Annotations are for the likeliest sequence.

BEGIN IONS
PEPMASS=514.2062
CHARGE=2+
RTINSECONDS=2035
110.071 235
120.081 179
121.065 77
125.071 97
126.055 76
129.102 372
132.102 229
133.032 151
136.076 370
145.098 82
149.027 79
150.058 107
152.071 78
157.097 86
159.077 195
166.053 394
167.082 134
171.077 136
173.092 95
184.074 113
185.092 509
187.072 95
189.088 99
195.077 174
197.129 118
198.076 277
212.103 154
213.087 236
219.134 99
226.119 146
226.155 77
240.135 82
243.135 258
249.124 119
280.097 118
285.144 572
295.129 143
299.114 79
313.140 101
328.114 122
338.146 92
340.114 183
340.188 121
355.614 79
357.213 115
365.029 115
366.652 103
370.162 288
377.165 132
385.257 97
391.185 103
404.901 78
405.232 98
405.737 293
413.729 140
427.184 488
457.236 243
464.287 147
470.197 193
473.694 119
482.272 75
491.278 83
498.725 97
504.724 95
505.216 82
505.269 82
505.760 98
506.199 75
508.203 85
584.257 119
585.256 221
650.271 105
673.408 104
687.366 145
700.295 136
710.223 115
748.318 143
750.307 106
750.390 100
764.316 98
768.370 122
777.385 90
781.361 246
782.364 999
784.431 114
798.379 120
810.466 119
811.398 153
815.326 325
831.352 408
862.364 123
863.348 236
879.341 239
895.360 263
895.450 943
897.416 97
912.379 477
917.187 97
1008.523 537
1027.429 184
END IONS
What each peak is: 166.053 -> y1 +M(ox), 280.097 -> y2 +N, 700.295 -> y5 +KEY, 815.326 -> y6 +D, 912.379 -> y7 +P, 213.087 -> b2 +DP, 328.114 -> b3 +D, 585.256 -> b5 +KE, 748.318 -> b6 +Y, 862.364 -> b7 +N, 508.203 -> y4-CH4SO, 895.360 -> y7-NH3, 195.077 -> b2-H2O, 185.092 -> a2, 136.076 -> imm Y
Best match: DPDKEYNM(ox)
Reliability: 99%
Next best: -
Modified residues: oxidation on M8
Molecular formula: C42H62N10O18S
Calculated mass: 1026.3964 Da
Mass error: +1.4 ppm
Share of listed intensity explained: 20%
Source protein: Exocyst complex component 7 (EXOC7, Q9UPT5)
Species: Homo sapiens
Order not fixed by the main ion series: K4-E5

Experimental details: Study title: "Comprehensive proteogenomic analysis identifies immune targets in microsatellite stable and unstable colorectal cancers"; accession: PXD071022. Species of origin: Homo sapiens. Recorded for this sample: material: primary tumor tissue (large intestine); clinical group: colorectal adenocarcinoma; extract: HLA class I peptides (W6/32 immunoprecipitation). The spectra come from peptides that were not subjected to protease digestion. Note that the instrument was Orbitrap Ascend.